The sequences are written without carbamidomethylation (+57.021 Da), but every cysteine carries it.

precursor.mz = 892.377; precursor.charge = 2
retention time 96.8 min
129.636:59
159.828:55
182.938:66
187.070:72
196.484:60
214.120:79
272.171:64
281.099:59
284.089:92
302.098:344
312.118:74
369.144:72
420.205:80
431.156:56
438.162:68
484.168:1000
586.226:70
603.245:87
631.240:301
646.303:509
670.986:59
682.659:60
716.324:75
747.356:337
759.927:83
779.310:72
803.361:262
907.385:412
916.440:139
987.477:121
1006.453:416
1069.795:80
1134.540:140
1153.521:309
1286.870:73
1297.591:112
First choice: [Gln->pyro-Glu]-QAEGDFFVCTPEEGSK
Probability: 99%
Modified residues: cyclisation to pyroglutamate on the N-terminus; Theoretical neutral mass: 1782.7407 Da; Bonds covered: 9 of 15; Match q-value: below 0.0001; Protein's organism: Escherichia coli; Stretches of unproven order: Q1-E3, P11-E12, E13-K16
Annotation:
129.636:59 "unassigned"
159.828:55 "unassigned"
182.938:66 "unassigned"
187.070:72 "int EG"
196.484:60 "unassigned"
214.120:79 "unassigned"
272.171:64 "unassigned"
281.099:59 "unassigned"
284.089:92 "int EGD-H2O"
302.098:344 "int EGD"
312.118:74 "b3"
369.144:72 "b4"
420.205:80 "y4"
431.156:56 "unassigned"
438.162:68 "unassigned"
484.168:1000 "b5"
586.226:70 "unassigned"
603.245:87 "a6"
631.240:301 "b6"
646.303:509 "y6"
670.986:59 "unassigned"
682.659:60 "unassigned"
716.324:75 "unassigned"
747.356:337 "y7"
759.927:83 "unassigned"
779.310:72 "unassigned"
803.361:262 "unassigned"
907.385:412 "y8"
916.440:139 "unassigned"
987.477:121 "unassigned"
1006.453:416 "y9"
1069.795:80 "unassigned"
1134.540:140 "unassigned"
1153.521:309 "y10"
1286.870:73 "unassigned"
1297.591:112 "unassigned"

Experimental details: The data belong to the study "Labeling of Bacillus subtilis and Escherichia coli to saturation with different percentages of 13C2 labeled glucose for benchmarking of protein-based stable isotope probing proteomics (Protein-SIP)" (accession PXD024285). Species listed for the study: Escherichia coli and Bacillus subtilis subsp. subtilis 6051-HGW. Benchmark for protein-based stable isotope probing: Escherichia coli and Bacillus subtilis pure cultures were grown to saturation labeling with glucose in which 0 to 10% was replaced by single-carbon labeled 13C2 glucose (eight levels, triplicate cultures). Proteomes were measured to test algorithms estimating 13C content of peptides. The sample: strain: K12; material: cells; medium: M9 minimal medium with glucose; treatment: glucose-2-13C labeling; dose: 0% 13C2 glucose (natural abundance). The peptides result from digestion with trypsin. Instrument: Q Exactive Plus, HCD.